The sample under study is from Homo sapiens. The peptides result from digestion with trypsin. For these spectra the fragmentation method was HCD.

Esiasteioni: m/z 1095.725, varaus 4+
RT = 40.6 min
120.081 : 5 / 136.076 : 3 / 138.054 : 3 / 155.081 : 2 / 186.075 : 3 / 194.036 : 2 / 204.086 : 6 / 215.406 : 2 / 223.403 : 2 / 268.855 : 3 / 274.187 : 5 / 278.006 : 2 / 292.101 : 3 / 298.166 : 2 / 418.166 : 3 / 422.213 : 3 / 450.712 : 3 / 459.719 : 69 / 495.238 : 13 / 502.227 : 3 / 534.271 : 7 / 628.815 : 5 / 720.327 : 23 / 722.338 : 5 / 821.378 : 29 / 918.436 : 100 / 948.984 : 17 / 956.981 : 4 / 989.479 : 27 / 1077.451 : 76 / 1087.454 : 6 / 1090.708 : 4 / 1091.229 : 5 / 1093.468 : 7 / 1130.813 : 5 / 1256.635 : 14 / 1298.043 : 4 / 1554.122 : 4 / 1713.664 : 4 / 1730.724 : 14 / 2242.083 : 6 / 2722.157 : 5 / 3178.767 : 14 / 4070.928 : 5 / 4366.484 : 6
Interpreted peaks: 274.187 (y2) | 534.271 (y4) | 720.327 (y6) | 821.378 (y7) | 918.436 (y8) | 459.719 (y8++) | 989.479 (y9) | 495.238 (y9++) | 1256.635 (y12) | 628.815 (y12++) | 1093.468 (b29+++) | 450.712 (y8-H2O++) | 1554.122 (b27-NH3++) | 1091.229 (prec-H2O++++) | 155.081 (int(PG)) | 120.081 (immonium F) | 136.076 (immonium Y)
Plausible peptides: {"HKEPPKELDTASSDEEN[Deamidated]EDGDFTVYEC[Carbamidomethyl]PGLAPTGEMEVR": 0.45, "HKEPPKELDTASSDEENEDGDFTVYEC[Carbamidomethyl]PGLAPTGEMEVR with an M+1 precursor": 0.15, "none of these": 0.40}
Deamidation and a 13C precursor both add about 1 Da.